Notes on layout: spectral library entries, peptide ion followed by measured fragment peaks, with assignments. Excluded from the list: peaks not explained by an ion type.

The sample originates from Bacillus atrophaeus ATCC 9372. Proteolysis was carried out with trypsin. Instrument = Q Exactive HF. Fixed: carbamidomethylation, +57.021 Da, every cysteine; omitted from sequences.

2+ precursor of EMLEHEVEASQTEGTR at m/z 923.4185
[243.134]=133 "int. LE", [261.089]=304 "b2", [267.107]=180 "int. EH", [333.189]=320 "y3", [356.163]=164 "b3-18", [396.151]=119 "int. EHE", [563.275]=176 "y5", [612.276]=168 "a5"
[622.260]=158 "b5-18", [640.272]=278 "b5", [672.317]=764 "y12^2", [736.837]=179 "y13^2", [751.305]=194 "b6-18", [769.308]=551 "b6", [778.364]=373 "y7", [849.399]=501 "y8"
[858.897]=180 "y15^2", [868.382]=224 "b7", [914.413]=796 "precursor-18^2", [978.443]=594 "y9", [997.439]=150 "b8", [1077.515]=992 "y10", [1206.549]=999 "y11", [1343.603]=574 "y12"
[1472.635]=196 "y13"
Est. probability: 99%